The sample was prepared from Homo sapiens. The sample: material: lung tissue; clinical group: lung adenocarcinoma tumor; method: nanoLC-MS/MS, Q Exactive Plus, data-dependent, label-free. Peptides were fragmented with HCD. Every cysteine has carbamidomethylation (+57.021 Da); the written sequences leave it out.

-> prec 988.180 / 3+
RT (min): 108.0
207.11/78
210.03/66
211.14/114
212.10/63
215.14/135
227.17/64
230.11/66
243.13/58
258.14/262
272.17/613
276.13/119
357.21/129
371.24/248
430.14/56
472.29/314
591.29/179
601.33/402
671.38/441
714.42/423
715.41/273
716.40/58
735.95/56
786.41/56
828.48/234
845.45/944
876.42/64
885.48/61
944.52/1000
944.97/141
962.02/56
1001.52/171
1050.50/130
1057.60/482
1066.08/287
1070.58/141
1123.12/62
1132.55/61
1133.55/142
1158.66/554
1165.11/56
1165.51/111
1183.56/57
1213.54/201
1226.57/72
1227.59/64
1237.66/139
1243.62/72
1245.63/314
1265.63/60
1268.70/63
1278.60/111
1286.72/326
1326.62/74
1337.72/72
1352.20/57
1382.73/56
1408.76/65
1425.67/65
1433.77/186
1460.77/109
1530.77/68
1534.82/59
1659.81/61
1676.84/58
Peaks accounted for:
* 272.17 = y2
* 371.24 = y3
* 472.29 = y4
* 601.33 = y5
* 714.42 = y6
* 845.45 = y7
* 944.52 = y8
* 1057.60 = y9
* 1158.66 = y10
* 1286.72 = y11
* 1433.77 = y12
* 1534.82 = y13
* 258.14 = b3
* 357.21 = b4
* 715.41 = b8
* 828.48 = b9
* 1070.58 = b11
* 1676.84 = b16
* 1268.70 = y11-H2O
* 1659.81 = b16-NH3
* 212.10 = internal-QT-H2O
* 215.14 = internal-TL
* 227.17 = internal-LI
* 230.11 = internal-QT
* 243.13 = internal-LE
* 276.13 = internal-FQ
Top hit: TGVVSTGLIQNGDWTFQTLVMLETVPR
How sure: 99%
Modified residues: none
Elemental formula: C132H212N34O41S
Precursor neutral mass: 2961.518 Da